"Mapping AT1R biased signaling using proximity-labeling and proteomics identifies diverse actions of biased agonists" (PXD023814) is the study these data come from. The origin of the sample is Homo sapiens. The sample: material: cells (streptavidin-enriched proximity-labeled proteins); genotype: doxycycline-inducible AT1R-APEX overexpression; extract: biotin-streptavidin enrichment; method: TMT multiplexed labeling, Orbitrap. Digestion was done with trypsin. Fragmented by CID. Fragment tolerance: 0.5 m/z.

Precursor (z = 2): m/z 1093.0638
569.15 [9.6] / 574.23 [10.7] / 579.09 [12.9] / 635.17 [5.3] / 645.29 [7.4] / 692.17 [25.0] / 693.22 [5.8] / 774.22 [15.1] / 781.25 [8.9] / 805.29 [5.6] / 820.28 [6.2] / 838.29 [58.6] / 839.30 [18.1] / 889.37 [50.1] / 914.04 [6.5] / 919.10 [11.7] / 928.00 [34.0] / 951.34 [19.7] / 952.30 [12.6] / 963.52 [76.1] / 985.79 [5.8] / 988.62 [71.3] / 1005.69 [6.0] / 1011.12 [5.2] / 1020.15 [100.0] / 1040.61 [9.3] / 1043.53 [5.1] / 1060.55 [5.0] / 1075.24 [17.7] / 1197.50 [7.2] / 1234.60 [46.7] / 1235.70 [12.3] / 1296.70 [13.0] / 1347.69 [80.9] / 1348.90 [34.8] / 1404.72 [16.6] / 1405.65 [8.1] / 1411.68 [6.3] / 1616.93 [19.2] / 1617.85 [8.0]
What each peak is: {"y5": 569.15, "y7 +PD": 781.25, "y8 +G": 838.29, "y9 +I": 951.34, "y11 +VF": 1197.50, "y12 +V": 1296.70, "y13 +D": 1411.68, "b3 +[TMT6plex]-C[Carbamidomethyl]LA": 574.23, "b4 +A": 645.29, "b5 +E": 774.22, "b6 +D": 889.37, "b7 +V": 988.62, "b9 +VF": 1234.60, "b10 +I": 1347.69, "b11 +G": 1404.72, "b13 +PD": 1616.93, "b15^2 +TH": 928.00, "b16^2 +A": 963.52, "b17^2 +I": 1020.15, "y8-H2O": 820.28, "b15-H2O^2": 919.10, "y8+i": 839.30, "y9+i": 952.30, "b9+i": 1235.70, "b11+i": 1405.65, "b13+i": 1617.85}
Sequence: [TMT6plex]-C[Carbamidomethyl]LAAEDVVFIGPDTHAIQ, confident
Modified residues: a TMT 6/10/11-plex tag on the N-terminus and carbamidomethylation on C1
Mass error: +1.9 ppm
Explained intensity: 83%
Backbone bonds with an ion: 12 of 17
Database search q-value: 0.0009
Protein match: Propionyl-CoA carboxylase alpha chain, mitochondrial (PCCA, P05165)
Protein positions: 155-172
Cleavage: one end was not made by the enzyme